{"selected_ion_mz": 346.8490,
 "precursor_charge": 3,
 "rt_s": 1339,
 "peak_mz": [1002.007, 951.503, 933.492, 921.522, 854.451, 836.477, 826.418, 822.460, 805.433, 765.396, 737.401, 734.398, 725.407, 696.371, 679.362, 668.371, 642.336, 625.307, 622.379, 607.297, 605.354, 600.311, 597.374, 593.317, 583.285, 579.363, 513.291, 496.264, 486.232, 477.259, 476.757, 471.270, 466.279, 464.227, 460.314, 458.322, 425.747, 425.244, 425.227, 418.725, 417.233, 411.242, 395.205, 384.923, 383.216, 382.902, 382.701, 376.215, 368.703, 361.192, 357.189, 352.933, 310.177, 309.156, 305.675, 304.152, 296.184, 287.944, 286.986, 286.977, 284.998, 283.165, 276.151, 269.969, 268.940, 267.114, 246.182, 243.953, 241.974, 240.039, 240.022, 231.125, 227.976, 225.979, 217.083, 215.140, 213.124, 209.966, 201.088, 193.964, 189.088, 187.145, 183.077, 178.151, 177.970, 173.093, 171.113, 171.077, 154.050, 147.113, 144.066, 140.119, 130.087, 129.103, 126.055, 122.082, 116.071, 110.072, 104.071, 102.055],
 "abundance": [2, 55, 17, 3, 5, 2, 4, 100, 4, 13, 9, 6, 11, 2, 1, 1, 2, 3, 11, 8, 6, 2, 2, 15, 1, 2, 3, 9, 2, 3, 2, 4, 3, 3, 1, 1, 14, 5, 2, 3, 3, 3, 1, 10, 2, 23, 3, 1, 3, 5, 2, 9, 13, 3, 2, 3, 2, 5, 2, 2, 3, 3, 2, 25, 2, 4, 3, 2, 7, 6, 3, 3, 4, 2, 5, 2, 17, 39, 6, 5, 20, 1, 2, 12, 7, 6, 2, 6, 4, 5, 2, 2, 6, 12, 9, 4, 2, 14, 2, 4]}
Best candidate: SEAERRPPP
Match confidence: 99%
Alternatives: none in contention
Organism: Homo sapiens | Precursor neutral mass: 1037.525 Da | Residues the ladder does not order: none
Peak labels:
y1	116.07
y2	213.12
y3	310.18
y4	466.28
y5	622.38
y6^2	376.22
y7	822.46
y8	951.50
b2	217.08
b7	826.42
y5-17	605.35
y6-17	734.40
y7-17	805.43
y8-18	933.49
a2	189.09
int(AER)	357.19
int(EAER)	486.23
int(AERR)	513.29
immonium E	102.06

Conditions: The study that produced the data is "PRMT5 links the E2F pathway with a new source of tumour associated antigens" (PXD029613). Derived from Homo sapiens. Conditions of this sample: strain: HCT116; material: colon cancer cells. Protease digestion: not performed. These spectra were measured on Orbitrap Fusion Lumos.